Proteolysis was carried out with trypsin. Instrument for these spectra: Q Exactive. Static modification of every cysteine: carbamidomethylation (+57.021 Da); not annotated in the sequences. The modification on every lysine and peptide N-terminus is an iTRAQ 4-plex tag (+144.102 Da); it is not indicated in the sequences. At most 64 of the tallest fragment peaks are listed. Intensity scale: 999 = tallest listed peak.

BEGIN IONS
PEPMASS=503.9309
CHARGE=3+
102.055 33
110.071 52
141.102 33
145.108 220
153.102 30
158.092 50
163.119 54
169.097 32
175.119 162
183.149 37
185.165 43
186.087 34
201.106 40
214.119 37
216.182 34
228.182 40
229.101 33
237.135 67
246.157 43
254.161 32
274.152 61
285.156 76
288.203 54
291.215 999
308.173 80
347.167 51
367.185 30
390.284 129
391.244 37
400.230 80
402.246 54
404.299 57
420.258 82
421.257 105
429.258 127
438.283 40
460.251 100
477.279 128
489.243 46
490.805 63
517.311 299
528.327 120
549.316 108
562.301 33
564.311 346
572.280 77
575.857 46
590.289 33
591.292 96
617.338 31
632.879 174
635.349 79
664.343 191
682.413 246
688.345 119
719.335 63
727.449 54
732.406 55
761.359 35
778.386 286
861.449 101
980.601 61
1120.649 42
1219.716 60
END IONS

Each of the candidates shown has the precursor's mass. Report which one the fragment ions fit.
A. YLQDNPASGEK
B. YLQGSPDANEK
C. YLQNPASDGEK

YLQDNPASGEK, candidate A. Series b and y, matched ions: 11 for A, 5 for B and 6 for C.

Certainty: near certain
Annotated peaks: 102.055 imm E | 141.102 PA-CO internal | 145.108 intact tag | 169.097 PA internal | 291.215 y1 | 308.173 b1 | 402.246 y2-H2O | 420.258 y2 | 421.257 b2 | 460.251 y3-NH3 | 477.279 y3 | 549.316 b3 | 564.311 y4 | 617.338 y5-H2O | 635.349 y5 | 664.343 b4 | 732.406 y6 | 761.359 b5-NH3 | 778.386 b5